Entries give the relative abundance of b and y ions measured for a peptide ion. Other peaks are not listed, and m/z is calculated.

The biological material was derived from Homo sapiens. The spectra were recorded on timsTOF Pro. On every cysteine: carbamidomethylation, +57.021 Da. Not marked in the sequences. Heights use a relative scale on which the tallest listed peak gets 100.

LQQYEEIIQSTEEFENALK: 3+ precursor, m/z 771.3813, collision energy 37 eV
- m/z=242.1499 | ab=81 | ann=b2
- m/z=331.2340 | ab=60 | ann=y3
- m/z=370.2085 | ab=58 | ann=b3
- m/z=445.2769 | ab=19 | ann=y4
- m/z=533.2719 | ab=82 | ann=b4
- m/z=574.3195 | ab=80 | ann=y5
- m/z=584.2800 | ab=16 | ann=y10²⁺
- m/z=648.3093 | ab=28 | ann=y11²⁺
- m/z=662.3144 | ab=37 | ann=b5
- m/z=721.3879 | ab=82 | ann=y6
- m/z=791.3570 | ab=100 | ann=b6
- m/z=850.4305 | ab=72 | ann=y7
- m/z=904.4411 | ab=46 | ann=b7
- m/z=979.4731 | ab=41 | ann=y8
- m/z=1017.5251 | ab=7 | ann=b8
- m/z=1080.5208 | ab=48 | ann=y9
- m/z=1145.5837 | ab=44 | ann=b9
- m/z=1167.5529 | ab=40 | ann=y10
- m/z=1333.6635 | ab=11 | ann=b11
- m/z=1408.6954 | ab=11 | ann=y12

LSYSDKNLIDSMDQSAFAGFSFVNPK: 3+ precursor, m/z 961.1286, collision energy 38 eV
- m/z=244.1656 | ab=62 | ann=y2
- m/z=451.2187 | ab=45 | ann=b4
- m/z=557.2900 | ab=36 | ann=y10²⁺
- m/z=604.3453 | ab=31 | ann=y5
- m/z=618.8090 | ab=61 | ann=b11²⁺
- m/z=691.3774 | ab=35 | ann=y6
- m/z=805.8719 | ab=93 | ann=b14²⁺
- m/z=808.3835 | ab=100 | ann=b7
- m/z=838.4457 | ab=74 | ann=y7
- m/z=849.3880 | ab=62 | ann=b15²⁺
- m/z=895.4672 | ab=29 | ann=y8
- m/z=921.4677 | ab=47 | ann=b8
- m/z=958.4407 | ab=62 | ann=b17²⁺
- m/z=966.5043 | ab=42 | ann=y9
- m/z=1022.4700 | ab=50 | ann=b19²⁺
- m/z=1034.5516 | ab=20 | ann=b9
- m/z=1037.5011 | ab=45 | ann=y19²⁺
- m/z=1113.5728 | ab=33 | ann=y10
- m/z=1184.6099 | ab=51 | ann=y11
- m/z=1367.6511 | ab=28 | ann=b12
- m/z=1384.6472 | ab=6 | ann=y25²⁺

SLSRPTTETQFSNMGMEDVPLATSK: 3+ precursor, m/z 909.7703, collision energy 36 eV
- m/z=335.1925 | ab=43 | ann=y3
- m/z=519.3137 | ab=6 | ann=y5
- m/z=551.2804 | ab=37 | ann=b10²⁺
- m/z=616.3665 | ab=78 | ann=y6
- m/z=624.8146 | ab=46 | ann=b11²⁺
- m/z=668.3306 | ab=51 | ann=b12²⁺
- m/z=696.8285 | ab=100 | ann=y13²⁺
- m/z=715.4349 | ab=44 | ann=y7
- m/z=725.3521 | ab=56 | ann=b13²⁺
- m/z=743.4046 | ab=5 | ann=b7
- m/z=790.8723 | ab=41 | ann=b14²⁺
- m/z=819.3831 | ab=51 | ann=b15²⁺
- m/z=830.4618 | ab=46 | ann=y8
- m/z=872.4472 | ab=38 | ann=b8
- m/z=959.5044 | ab=41 | ann=y9
- m/z=973.4949 | ab=54 | ann=b9
- m/z=1006.9380 | ab=41 | ann=b18²⁺
- m/z=1056.4723 | ab=26 | ann=b19²⁺
- m/z=1090.5449 | ab=44 | ann=y10
- m/z=1101.5535 | ab=26 | ann=b10
- m/z=1147.5664 | ab=27 | ann=y11
- m/z=1161.5406 | ab=31 | ann=b21²⁺
- m/z=1248.6219 | ab=35 | ann=b11
- m/z=1278.6068 | ab=12 | ann=y12
- m/z=1392.6498 | ab=27 | ann=y13

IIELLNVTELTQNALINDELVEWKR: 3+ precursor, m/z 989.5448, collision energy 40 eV
- m/z=469.3021 | ab=68 | ann=b4
- m/z=489.2932 | ab=59 | ann=y3
- m/z=582.3861 | ab=73 | ann=b5
- m/z=618.3358 | ab=90 | ann=y4
- m/z=707.8881 | ab=86 | ann=y11²⁺
- m/z=717.4042 | ab=87 | ann=y5
- m/z=795.4974 | ab=34 | ann=b7
- m/z=830.4883 | ab=53 | ann=y6
- m/z=864.4574 | ab=96 | ann=y14²⁺
- m/z=914.9813 | ab=91 | ann=y15²⁺
- m/z=959.5309 | ab=9 | ann=y7
- m/z=971.5233 | ab=45 | ann=y16²⁺
- m/z=1036.0446 | ab=100 | ann=y17²⁺
- m/z=1074.5579 | ab=20 | ann=y8
- m/z=1086.5684 | ab=93 | ann=y18²⁺
- m/z=1188.6007 | ab=88 | ann=y9
- m/z=1193.1240 | ab=79 | ann=y20²⁺
- m/z=1249.6661 | ab=62 | ann=y21²⁺
- m/z=1306.2081 | ab=43 | ann=y22²⁺
- m/z=1370.7295 | ab=94 | ann=y23²⁺

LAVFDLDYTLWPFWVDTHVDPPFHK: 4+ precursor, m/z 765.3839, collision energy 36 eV
- m/z=431.2401 | ab=36 | ann=y3
- m/z=431.2653 | ab=56 | ann=b4
- m/z=539.2775 | ab=33 | ann=y9²⁺
- m/z=546.2922 | ab=36 | ann=b5
- m/z=596.7909 | ab=38 | ann=y10²⁺
- m/z=625.3456 | ab=100 | ann=y5
- m/z=646.3251 | ab=15 | ann=y11²⁺
- m/z=659.3763 | ab=15 | ann=b6
- m/z=739.3647 | ab=27 | ann=y12²⁺
- m/z=740.3726 | ab=27 | ann=y6
- m/z=774.4033 | ab=32 | ann=b7
- m/z=812.8990 | ab=53 | ann=y13²⁺
- m/z=839.4410 | ab=15 | ann=y7
- m/z=861.4254 | ab=26 | ann=y14²⁺
- m/z=937.4666 | ab=23 | ann=b8
- m/z=954.4650 | ab=25 | ann=y15²⁺
- m/z=976.4999 | ab=16 | ann=y8
- m/z=1011.0071 | ab=17 | ann=y16²⁺
- m/z=1038.5143 | ab=15 | ann=b9
- m/z=1061.5309 | ab=27 | ann=y17²⁺
- m/z=1077.5476 | ab=11 | ann=y9
- m/z=1151.5983 | ab=17 | ann=b10
- m/z=1192.5746 | ab=18 | ann=y10
- m/z=1624.7906 | ab=3 | ann=y13

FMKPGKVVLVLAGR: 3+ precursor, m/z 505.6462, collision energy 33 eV
- m/z=252.6356 | ab=16 | ann=b4²⁺
- m/z=303.1775 | ab=23 | ann=y3
- m/z=394.7280 | ab=44 | ann=b7²⁺
- m/z=416.2616 | ab=48 | ann=y4
- m/z=506.3373 | ab=45 | ann=y10²⁺
- m/z=515.3300 | ab=55 | ann=y5
- m/z=618.9112 | ab=28 | ann=y12²⁺
- m/z=628.4141 | ab=100 | ann=y6
- m/z=727.4825 | ab=59 | ann=y7
- m/z=788.4487 | ab=25 | ann=b7
- m/z=826.5509 | ab=5 | ann=y8
- m/z=1011.6673 | ab=44 | ann=y10
- m/z=1108.7201 | ab=24 | ann=y11

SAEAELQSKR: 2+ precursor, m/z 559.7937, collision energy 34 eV
- m/z=288.1190 | ab=100 | ann=b3
- m/z=359.1561 | ab=49 | ann=b4
- m/z=390.2459 | ab=76 | ann=y3
- m/z=488.1987 | ab=39 | ann=b5
- m/z=518.3045 | ab=87 | ann=y4
- m/z=601.2828 | ab=44 | ann=b6
- m/z=631.3886 | ab=57 | ann=y5
- m/z=729.3414 | ab=41 | ann=b7
- m/z=760.4312 | ab=87 | ann=y6
- m/z=831.4683 | ab=61 | ann=y7
- m/z=960.5109 | ab=7 | ann=y8
- m/z=1031.5480 | ab=43 | ann=y9